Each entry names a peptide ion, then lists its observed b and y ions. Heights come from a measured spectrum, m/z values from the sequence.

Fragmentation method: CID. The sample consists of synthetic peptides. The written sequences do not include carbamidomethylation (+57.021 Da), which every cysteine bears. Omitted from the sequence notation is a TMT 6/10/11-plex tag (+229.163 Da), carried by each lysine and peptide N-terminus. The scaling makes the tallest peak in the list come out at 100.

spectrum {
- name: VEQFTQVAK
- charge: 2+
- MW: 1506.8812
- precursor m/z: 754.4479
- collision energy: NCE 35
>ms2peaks
1179.657 | 72 <y8>
1132.620 | 65 <b8>
1061.583 | 77 <b7>
1050.615 | 64 <y7>
962.514 | 52 <b6>
922.556 | 67 <y6>
834.456 | 31 <b5>
775.488 | 76 <y5>
733.408 | 60 <b4>
674.440 | 43 <y4>
586.340 | 71 <b3>
546.381 | 47 <y3>
458.281 | 69 <b2>
447.313 | 100 <y2>
376.276 | 97 <y1>
329.239 | 34 <b1>
}

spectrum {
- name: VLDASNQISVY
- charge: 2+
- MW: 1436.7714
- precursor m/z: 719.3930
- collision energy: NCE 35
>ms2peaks
1157.636 | 7 <b9>
1070.604 | 22 <b8>
957.520 | 11 <b7>
628.387 | 100 <b4>
557.350 | 11 <b3>
442.323 | 7 <b2>
368.182 | 7 <y3>
}

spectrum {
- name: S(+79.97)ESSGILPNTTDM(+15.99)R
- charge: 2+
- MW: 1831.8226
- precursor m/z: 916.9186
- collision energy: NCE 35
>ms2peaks
1658.718 | 4 <b13>
1511.683 | 20 <b12>
1436.669 | 6 <y13>
1396.656 | 1 <b11>
1307.626 | 7 <y12>
1295.608 | 2 <b10>
1220.594 | 8 <y11>
1194.561 | 3 <b9>
1133.562 | 9 <y10>
1080.518 | 2 <b8>
1076.541 | 3 <y9>
983.465 | 60 <b7>
963.456 | 33 <y8>
870.381 | 46 <b6>
850.372 | 100 <y7>
757.297 | 4 <b5>
753.320 | 4 <y6>
700.275 | 3 <b4>
654.317 | 2 <y12(2+)>
639.277 | 7 <y5>
613.243 | 3 <b3>
538.229 | 2 <y4>
526.211 | 4 <b2>
437.181 | 5 <y3>
397.169 | 5 <b1>
322.154 | 15 <y2>
}

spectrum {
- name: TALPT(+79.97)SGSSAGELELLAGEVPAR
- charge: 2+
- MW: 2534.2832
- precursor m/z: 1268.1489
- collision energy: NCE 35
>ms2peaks
1964.978 | 1 <b18>
1923.906 | 73 <y19>
1907.956 | 15 <b17>
1836.919 | 8 <b16>
1742.892 | 66 <y18>
1723.835 | 4 <b15>
1655.860 | 29 <y17>
1610.751 | 7 <b14>
1598.838 | 13 <y16>
1511.806 | 19 <y15>
1481.709 | 5 <b13>
1424.774 | 19 <y14>
1368.625 | 7 <b12>
1353.737 | 25 <y13>
1296.716 | 10 <y12>
1239.582 | 8 <b11>
1182.561 | 8 <b10>
1167.673 | 34 <y11>
1111.523 | 7 <b9>
1103.044 | 5 <y22(2+)>
1067.525 | 11 <y21(2+)>
1054.589 | 24 <y10>
1024.491 | 6 <b8>
1010.983 | 17 <y20(2+)>
962.457 | 10 <y19(2+)>
937.459 | 7 <b7>
925.547 | 33 <y9>
880.438 | 5 <b6>
871.950 | 3 <y18(2+)>
828.434 | 2 <y17(2+)>
812.462 | 22 <y8>
799.923 | 4 <y16(2+)>
793.406 | 5 <b5>
756.407 | 22 <y15(2+)>
699.378 | 25 <y7>
677.372 | 5 <y13(2+)>
648.862 | 1 <y12(2+)>
628.341 | 31 <y6>
612.392 | 5 <b4>
584.340 | 2 <y11(2+)>
571.320 | 6 <y5>
515.339 | 100 <b3>
442.277 | 20 <y4>
402.255 | 30 <b2>
}

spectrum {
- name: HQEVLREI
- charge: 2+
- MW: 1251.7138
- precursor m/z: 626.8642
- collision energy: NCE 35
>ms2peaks
886.499 | 24 <y7>
836.483 | 15 <b5>
758.441 | 12 <y6>
723.399 | 20 <b4>
561.317 | 100 <b7(2+)>
530.330 | 5 <y4>
496.796 | 41 <b6(2+)>
495.288 | 22 <b2>
418.745 | 5 <b5(2+)>
417.246 | 7 <y3>
367.229 | 22 <b1>
362.203 | 10 <b4(2+)>
}

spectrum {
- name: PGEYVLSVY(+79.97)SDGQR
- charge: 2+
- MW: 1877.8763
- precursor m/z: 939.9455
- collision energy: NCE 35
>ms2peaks
1704.772 | 19 <b13>
1576.713 | 5 <b12>
1552.668 | 7 <y13>
1519.692 | 77 <b11>
1495.646 | 2 <y12>
1404.665 | 9 <b10>
1366.604 | 29 <y11>
1317.633 | 15 <b9>
1203.541 | 29 <y10>
1104.472 | 51 <y9>
1074.603 | 20 <b8>
991.388 | 59 <y8>
975.535 | 23 <b7>
904.356 | 46 <y7>
888.503 | 100 <b6>
805.288 | 35 <y6>
776.838 | 30 <y13(2+)>
775.419 | 80 <b5>
748.327 | 13 <y12(2+)>
683.806 | 3 <y11(2+)>
676.350 | 50 <b4>
602.274 | 8 <y10(2+)>
562.258 | 9 <y5>
513.287 | 48 <b3>
475.226 | 8 <y4>
384.244 | 9 <b2>
360.199 | 85 <y3>
303.178 | 2 <y2>
}

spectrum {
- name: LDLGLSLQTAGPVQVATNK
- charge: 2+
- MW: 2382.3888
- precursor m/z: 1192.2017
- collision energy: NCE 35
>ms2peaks
1926.122 | 10 <y17>
1813.038 | 10 <y16>
1793.037 | 16 <b16>
1756.017 | 3 <y15>
1722.000 | 8 <b15>
1642.932 | 15 <y14>
1622.932 | 2 <b14>
1555.901 | 5 <y13>
1494.873 | 3 <b13>
1442.816 | 12 <y12>
1314.758 | 18 <y11>
1298.752 | 27 <b11>
1241.730 | 16 <b10>
1213.710 | 11 <y10>
1170.693 | 50 <b9>
1142.673 | 100 <y9>
1085.652 | 46 <y8>
1069.646 | 44 <b8>
988.599 | 2 <y7>
963.565 | 5 <y17(2+)>
941.587 | 14 <b7>
907.023 | 4 <y16(2+)>
889.530 | 18 <y6>
878.512 | 2 <y15(2+)>
828.503 | 16 <b6>
761.472 | 16 <y5>
741.471 | 28 <b5>
662.403 | 17 <y4>
657.883 | 3 <y11(2+)>
628.387 | 19 <b4>
591.366 | 6 <y3>
571.840 | 2 <y9(2+)>
571.365 | 8 <b3>
490.319 | 8 <y2>
458.281 | 13 <b2>
376.276 | 8 <y1>
}